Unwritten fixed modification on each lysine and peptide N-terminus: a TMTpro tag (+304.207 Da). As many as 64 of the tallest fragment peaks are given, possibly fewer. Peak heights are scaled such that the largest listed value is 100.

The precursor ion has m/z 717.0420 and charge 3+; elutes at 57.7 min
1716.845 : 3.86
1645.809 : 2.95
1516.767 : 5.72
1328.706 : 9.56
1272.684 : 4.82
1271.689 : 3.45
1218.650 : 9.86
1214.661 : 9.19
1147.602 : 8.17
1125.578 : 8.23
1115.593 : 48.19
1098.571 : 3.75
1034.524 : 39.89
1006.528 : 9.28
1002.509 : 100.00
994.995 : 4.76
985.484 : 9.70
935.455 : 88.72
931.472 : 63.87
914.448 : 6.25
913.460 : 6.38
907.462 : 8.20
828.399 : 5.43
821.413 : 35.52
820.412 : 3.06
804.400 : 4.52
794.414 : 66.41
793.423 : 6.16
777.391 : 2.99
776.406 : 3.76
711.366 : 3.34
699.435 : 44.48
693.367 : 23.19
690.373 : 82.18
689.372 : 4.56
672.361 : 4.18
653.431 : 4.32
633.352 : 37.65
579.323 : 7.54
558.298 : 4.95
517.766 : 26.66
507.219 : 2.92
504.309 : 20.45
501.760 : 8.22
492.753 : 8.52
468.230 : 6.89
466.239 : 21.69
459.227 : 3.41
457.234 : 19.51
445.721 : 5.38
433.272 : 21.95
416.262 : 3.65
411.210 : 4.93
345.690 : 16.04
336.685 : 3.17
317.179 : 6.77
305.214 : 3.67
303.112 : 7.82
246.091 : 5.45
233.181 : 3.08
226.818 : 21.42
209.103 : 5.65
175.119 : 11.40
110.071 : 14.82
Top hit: QAEGMNVIAHTNYQIR (confidence 99%)
PTMs: only the fixed ones
Chemical formula: C86[13C]7H150N26[15N]2O28S
Error: -1.3 ppm
Intensity explained: 82%
Cleavages seen: 14 of 15
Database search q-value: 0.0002
Protein: Putative Flp pilus-assembly TadG-like N-terminal domain-containing protein (Bd0148, Q6MRD9)
Residues: 65-80
Annotation: 175.119 is y1, 416.262 is y3, 579.323 is y4, 693.367 is y5, 794.414 is y6, 931.472 is y7, 466.239 is y7++, 1002.509 is y8, 501.760 is y8++, 1115.593 is y9, 558.298 is y9++, 1214.661 is y10, 1328.706 is y11, 1516.767 is y13, 1645.809 is y14, 1716.845 is y15, 433.272 is b1, 504.309 is b2, 633.352 is b3, 690.373 is b4, 821.413 is b5, 935.455 is b6, 1034.524 is b7, 1147.602 is b8, 1218.650 is b9, 776.406 is y6-H2O, 777.391 is y6-NH3, 913.460 is y7-H2O, 914.448 is y7-NH3, 457.234 is y7-H2O++, 985.484 is y8-NH3, 492.753 is y8-H2O++, 1098.571 is y9-NH3, 672.361 is b4-H2O, 793.423 is a5, 907.462 is a6, 1006.528 is a7, 711.366 is p-NH3+++, 209.103 is AH internal, 246.091 is MN internal, 303.112 is GMN internal, 507.219 is TNYQ internal, 110.071 is imm. H, 305.214 is cleaved tag

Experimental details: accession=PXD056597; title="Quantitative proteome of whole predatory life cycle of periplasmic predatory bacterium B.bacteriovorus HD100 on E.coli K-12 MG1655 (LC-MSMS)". The biological material was derived from Bdellovibrio bacteriovorus HD100. Experimental condition: strain: HD100 and K-12 MG1655; material: cell pellet; genotype: wild type; medium: Ca/HEPES buffer. The peptides result from digestion with trypsin. Which instrument? Orbitrap Fusion Lumos.